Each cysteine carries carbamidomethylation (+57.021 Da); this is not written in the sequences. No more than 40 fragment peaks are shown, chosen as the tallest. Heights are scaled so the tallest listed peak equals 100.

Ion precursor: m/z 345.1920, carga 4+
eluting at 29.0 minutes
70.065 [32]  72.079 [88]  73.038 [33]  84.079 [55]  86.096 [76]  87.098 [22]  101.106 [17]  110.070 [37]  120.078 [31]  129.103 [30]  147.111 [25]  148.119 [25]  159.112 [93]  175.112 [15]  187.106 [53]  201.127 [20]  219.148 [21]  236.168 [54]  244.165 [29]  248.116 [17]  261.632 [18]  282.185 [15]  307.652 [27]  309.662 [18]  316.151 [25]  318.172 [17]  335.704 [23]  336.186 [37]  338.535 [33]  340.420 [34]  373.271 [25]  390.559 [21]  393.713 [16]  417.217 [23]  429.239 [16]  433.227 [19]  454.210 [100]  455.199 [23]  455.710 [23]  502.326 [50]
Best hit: HAGFHLDEVKPK 70%
Observed mass: 1376.739 Da
Marked peaks: imm P at 70.065, imm V at 72.079, imm K-NH3 at 84.079, imm L/I at 86.096, imm K at 101.106, imm H at 110.070, imm F at 120.078, y1-H2O at 129.103, y1 at 147.111, y4++ at 236.168, y2 at 244.165, b3-H2O at 248.116, b8++ at 454.210

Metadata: The sample was sourced from Morus alba. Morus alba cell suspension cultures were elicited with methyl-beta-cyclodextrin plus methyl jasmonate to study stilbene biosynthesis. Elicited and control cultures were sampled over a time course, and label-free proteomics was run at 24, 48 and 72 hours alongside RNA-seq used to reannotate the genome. Experimental condition: material: suspension culture cells; extract: total protein, phenol extraction, tryptic digest; time: 24 h. Protease used: trypsin. Spectra from 6550 iFunnel Q-TOF LC/MS, fragmentation method CID.